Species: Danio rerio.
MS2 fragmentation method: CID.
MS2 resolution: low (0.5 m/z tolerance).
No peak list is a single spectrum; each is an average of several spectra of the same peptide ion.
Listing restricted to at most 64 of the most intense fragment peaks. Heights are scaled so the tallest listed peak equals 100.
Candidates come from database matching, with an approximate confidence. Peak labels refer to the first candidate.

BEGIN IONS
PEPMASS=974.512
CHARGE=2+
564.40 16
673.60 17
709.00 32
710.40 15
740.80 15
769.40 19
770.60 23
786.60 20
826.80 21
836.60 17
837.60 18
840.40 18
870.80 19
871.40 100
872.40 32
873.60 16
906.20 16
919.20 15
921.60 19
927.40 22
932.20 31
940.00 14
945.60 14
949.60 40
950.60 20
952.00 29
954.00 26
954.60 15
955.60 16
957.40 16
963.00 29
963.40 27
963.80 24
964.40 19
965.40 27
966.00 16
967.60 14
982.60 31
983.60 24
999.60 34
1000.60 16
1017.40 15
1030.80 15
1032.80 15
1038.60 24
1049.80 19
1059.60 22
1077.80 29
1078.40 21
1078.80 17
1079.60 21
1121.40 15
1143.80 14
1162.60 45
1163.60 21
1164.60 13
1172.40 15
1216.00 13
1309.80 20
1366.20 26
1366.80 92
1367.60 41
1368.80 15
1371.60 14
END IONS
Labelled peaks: y7 (871.40) | y8 (999.60) | y9 (1162.60) | y10 (1309.80) | y11 (1366.80) | b7 (786.60) | b8 (949.60) | b9 (1077.80) | b5-H2O (564.40) | b9-H2O (1059.60) | y7 13C (872.40) | b8 13C (950.60) | y8 13C (1000.60) | y9 13C (1163.60)
Best candidate: EILLIGFYQPNEELNR
Probability correct: 90%
Modified residues: none
Explained intensity: 34%
Cleavages seen: 5 of 15
Species: Danio rerio
Order not shown by the fragments: E1-I5, P10-R16